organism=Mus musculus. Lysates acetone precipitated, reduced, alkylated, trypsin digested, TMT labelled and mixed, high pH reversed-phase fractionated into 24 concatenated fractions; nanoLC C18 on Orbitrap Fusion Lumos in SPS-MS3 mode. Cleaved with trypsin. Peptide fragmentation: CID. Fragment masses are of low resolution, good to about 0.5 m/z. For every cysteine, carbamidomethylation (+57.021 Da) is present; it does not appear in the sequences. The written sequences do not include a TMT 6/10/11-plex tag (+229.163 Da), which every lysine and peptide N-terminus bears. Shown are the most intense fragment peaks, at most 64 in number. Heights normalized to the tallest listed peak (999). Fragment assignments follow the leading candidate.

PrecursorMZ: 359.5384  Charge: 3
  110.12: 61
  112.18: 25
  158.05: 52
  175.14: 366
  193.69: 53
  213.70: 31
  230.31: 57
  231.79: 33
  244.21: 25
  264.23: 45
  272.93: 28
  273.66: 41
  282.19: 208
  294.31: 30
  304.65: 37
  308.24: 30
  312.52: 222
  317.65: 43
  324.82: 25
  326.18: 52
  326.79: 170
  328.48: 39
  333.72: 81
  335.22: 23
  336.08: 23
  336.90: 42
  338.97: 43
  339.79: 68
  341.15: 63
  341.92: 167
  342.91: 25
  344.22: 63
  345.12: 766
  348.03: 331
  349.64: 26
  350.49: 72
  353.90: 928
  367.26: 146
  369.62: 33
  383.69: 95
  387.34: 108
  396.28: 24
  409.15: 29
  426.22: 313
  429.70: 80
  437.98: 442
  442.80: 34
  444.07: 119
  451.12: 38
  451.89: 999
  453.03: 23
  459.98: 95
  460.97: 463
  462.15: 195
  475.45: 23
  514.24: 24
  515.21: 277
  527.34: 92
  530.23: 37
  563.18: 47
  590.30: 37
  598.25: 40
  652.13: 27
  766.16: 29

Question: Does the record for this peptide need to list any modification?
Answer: No modifications to list.

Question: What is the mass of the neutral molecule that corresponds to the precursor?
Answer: Using (m/z − 1.00728) × 3, the mass is 1075.593 Da.

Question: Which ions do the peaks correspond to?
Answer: y_1 = 175.14, y_4(2+) = 231.79, b_4(2+) = 308.24, prec-18(3+) = 353.90, b_6(2+) = 387.34, b_7(2+) = 451.89, y_5-18 = 515.21, b_3-17 = 527.34, y_6 = 590.30

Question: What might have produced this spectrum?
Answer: RTGATGER
Match confidence: 95%